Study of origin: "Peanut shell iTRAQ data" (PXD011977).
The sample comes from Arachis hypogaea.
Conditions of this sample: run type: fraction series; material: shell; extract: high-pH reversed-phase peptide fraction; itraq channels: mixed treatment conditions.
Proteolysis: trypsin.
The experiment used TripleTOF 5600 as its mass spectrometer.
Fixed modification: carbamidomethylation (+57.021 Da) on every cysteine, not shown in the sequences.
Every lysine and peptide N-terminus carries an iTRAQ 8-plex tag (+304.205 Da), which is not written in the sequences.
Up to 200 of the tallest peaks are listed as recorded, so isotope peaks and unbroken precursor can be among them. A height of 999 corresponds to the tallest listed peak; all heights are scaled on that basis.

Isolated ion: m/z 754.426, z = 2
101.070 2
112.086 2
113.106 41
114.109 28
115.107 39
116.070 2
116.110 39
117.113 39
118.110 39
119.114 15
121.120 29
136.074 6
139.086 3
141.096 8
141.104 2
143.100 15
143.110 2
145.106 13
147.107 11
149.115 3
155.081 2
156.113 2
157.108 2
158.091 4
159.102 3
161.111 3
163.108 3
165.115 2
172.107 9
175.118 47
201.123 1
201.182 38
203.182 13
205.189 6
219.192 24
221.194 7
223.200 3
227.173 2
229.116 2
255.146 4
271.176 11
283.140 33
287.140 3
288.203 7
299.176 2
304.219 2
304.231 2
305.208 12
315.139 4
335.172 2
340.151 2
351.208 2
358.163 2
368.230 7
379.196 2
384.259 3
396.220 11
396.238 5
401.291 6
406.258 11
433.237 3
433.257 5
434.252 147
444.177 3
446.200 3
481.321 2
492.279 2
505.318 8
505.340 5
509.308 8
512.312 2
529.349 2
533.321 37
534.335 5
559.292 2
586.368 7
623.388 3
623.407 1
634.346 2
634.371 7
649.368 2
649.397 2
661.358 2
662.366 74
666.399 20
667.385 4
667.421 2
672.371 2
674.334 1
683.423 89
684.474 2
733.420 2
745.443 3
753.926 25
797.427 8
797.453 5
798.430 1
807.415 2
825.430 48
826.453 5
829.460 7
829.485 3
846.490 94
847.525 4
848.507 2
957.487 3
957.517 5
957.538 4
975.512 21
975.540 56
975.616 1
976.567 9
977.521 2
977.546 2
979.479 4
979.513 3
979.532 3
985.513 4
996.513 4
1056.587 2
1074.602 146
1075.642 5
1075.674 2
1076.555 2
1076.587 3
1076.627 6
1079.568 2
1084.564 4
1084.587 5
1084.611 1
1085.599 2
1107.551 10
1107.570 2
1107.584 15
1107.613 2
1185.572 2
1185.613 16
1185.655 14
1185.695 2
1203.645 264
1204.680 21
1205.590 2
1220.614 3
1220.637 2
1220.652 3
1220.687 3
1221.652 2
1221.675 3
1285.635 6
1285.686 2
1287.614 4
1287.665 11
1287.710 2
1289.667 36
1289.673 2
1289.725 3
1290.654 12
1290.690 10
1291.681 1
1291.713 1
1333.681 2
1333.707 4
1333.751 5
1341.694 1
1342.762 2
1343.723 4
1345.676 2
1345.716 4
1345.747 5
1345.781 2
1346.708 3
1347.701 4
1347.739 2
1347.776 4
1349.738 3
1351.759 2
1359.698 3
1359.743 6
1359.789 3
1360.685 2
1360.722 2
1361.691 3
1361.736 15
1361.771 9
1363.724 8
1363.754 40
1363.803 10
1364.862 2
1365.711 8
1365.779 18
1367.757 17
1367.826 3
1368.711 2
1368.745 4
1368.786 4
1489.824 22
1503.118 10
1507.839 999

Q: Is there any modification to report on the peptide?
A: No, none to report.

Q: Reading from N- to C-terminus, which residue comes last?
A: Arginine (R).

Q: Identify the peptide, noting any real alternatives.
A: EVEYPGQILR
P(correct): 99%

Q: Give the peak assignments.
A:
ion	m/z
imm Q	101.070
imm R-NH3	112.086
reporter ion	113.106
reporter ion	114.109
reporter ion	115.107
reporter ion	116.110
reporter ion	117.113
reporter ion	118.110
reporter ion	119.114
reporter ion	121.120
imm Y	136.074
y1-H2O+	157.108
y1-NH3+	158.091
y1+	175.118
y2-NH3+	271.176
PGQ internal	283.140
y2+	288.203
y3-NH3+	384.259
y3+	401.291
a1+	406.258
b1+	434.252
YPGQ internal	446.200
PGQIL internal	509.308
y4-NH3+	512.312
y4+	529.349
b2+	533.321
y5+	586.368
a3+	634.371
b3+	662.366
y6-NH3+	666.399
y6+	683.423
b4-H2O+	807.415
b4+	825.430
y7-NH3+	829.460
y7+	846.490
y8-H2O+	957.517
y8+	975.512
b6+	979.513
y9-H2O+	1056.587
y9+	1074.602
a7+	1079.568
b7+	1107.584
b8+	1220.652
b8+ isotope	1221.652
b9+	1333.751
p+	1507.839

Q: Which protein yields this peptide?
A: 23 kDa subunit of oxygen evolving system of photosystem II (Ahy_A07g031437, A0A445C3V2), residues 112 to 121; the same sequence is also encoded elsewhere (other genes: 1).

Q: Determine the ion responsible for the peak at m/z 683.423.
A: mz=683.423; ion=y6+; description=the last 6 residues (PGQILR), charge 1+

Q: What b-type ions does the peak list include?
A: b1, b2, b3, b4, b6, b7, b8 and b9.